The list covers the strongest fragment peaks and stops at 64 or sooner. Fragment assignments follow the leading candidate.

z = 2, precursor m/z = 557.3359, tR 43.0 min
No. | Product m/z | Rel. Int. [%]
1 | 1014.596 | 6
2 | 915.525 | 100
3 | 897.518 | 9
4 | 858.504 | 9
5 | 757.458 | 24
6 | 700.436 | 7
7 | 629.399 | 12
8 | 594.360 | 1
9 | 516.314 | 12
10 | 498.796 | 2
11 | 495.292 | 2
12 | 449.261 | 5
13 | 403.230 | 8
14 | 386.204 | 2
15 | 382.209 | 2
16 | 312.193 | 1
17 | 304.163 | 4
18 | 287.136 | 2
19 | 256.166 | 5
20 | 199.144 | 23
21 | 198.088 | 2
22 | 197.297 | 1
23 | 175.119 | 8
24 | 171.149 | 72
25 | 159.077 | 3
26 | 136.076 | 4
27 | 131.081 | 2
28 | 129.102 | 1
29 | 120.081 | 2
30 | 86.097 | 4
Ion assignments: 86.097 = imm. L/I, 131.081 = int GT-28, 159.077 = int GT, 171.149 = a2, 175.119 = y1, 199.144 = b2, 256.166 = b3, 287.136 = y2-17, 304.163 = y2, 386.204 = y3-17, 403.230 = y3, 449.261 = y9-18(2+), 498.796 = y10-18(2+), 516.314 = y4, 629.399 = y5, 700.436 = y6, 757.458 = y7, 858.504 = y8, 897.518 = y9-18, 915.525 = y9, 1014.596 = y10
Proposed peptides: {"VVGTGALLVER": "99%"}
Elemental formula: C49H88N14O15 | Calculated monoisotopic mass: 1112.6554 Da | Error: +1.7 ppm | Matched intensity: 95% | Protein match: Glucosamine 6-phosphate N-acetyltransferase (SMACR_06815, A0A8S8ZI87)

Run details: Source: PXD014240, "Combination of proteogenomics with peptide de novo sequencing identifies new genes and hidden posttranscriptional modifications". Material from Sordaria macrospora was analysed. Sample conditions: strain: R19027 (wild type); genotype: wild type; genome: PRJNA391581; material: mycelium; time: 7 days; medium: BMM liquid medium; method: trypsin digestion, pH 8. Proteins were digested with trypsin.